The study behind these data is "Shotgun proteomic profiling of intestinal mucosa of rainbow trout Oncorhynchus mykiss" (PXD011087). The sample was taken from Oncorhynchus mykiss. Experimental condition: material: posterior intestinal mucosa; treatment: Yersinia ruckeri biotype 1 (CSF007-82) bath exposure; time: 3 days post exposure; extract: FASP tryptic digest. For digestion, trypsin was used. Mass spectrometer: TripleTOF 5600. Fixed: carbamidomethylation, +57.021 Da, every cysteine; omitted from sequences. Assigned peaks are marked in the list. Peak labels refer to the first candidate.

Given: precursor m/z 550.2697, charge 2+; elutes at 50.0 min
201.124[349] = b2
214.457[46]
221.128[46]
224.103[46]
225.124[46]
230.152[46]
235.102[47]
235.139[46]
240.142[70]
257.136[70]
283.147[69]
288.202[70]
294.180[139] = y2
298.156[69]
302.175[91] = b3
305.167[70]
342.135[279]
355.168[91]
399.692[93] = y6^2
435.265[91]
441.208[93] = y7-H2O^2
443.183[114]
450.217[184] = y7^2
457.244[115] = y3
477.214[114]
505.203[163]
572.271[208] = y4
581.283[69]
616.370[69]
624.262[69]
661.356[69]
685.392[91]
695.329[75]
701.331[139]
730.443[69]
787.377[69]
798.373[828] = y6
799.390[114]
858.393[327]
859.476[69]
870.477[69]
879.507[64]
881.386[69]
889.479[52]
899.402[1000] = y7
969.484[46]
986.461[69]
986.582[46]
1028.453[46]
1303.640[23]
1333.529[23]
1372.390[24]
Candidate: TVTPEDYFK (prob. 0.99)
Mods: none | Molecular formula: C51H74N10O17 | Monoisotopic mass: 1098.5233 Da | Mass error: +1.4 ppm | Intensity explained: 48% | Observed mass: 1098.525 Da | Residues the ladder does not order: T1-V2, P4-E5, F8-K9